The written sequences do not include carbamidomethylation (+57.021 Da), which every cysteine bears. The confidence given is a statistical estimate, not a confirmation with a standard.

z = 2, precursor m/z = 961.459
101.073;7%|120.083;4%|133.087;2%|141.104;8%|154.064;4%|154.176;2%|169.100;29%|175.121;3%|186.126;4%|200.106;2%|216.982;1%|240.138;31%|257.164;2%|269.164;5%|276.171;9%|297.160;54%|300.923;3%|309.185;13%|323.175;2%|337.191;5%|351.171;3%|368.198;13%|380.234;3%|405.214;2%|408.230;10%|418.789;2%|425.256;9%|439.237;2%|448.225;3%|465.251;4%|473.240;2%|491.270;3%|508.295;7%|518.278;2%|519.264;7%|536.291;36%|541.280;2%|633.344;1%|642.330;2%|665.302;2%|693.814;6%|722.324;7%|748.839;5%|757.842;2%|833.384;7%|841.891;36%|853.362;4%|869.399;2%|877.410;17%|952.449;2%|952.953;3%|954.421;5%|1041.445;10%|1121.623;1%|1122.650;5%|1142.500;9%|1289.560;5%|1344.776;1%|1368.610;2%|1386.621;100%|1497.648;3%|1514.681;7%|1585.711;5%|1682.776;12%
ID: PAAPAQPFTSTMGEMETR
Est. probability: 0.99
Alternatives: n/a
Molecular formula: C81H128N22O28S2
Theoretical neutral mass: 1920.8710 Da
Matched intensity: 86%
Bonds covered: 15 of 17
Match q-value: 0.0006
Protein match: Dihydrolipoamide acetyltransferase component of pyruvate dehydrogenase complex (CKN69_11240, A0A7Z8G3R1)
Measured neutral mass: 1920.903 Da
Assigned peaks: 101.073: Q immonium, 120.083: F immonium, 141.104: a2, 169.100: b2, 175.121: y1, 200.106: internal-AQ, 240.138: b3, 276.171: y2, 297.160: internal-PAQ, 337.191: b4, 368.198: internal-APAQ, 380.234: a5, 405.214: y3, 408.230: b5, 508.295: a6, 518.278: b6-H2O, 519.264: b6-NH3, 536.291: b6, 541.280: internal-PAQPF, 633.344: b7, 642.330: internal-PAQPFT, 665.302: y5, 693.814: y12(2+), 722.324: y6, 748.839: y13-H2O(2+), 757.842: y13(2+), 833.384: y15-NH3(2+), 841.891: y15(2+), 853.362: y7, 877.410: y16(2+), 952.449: precursor-H2O(2+), 952.953: precursor-H2O(2+)+i, 954.421: y8, 1041.445: y9, 1142.500: y10, 1289.560: y11, 1368.610: y12-H2O, 1386.621: y12, 1497.648: y13-NH3, 1514.681: y13, 1585.711: y14, 1682.776: y15

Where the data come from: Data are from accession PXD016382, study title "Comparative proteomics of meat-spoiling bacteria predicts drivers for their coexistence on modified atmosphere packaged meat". Sample details: material: bacterial cells; medium: meat simulation medium; time: exponential growth phase. The enzyme used for digestion was trypsin. Spectra were acquired by HCD fragmentation; the instrument was Q Exactive HF-X.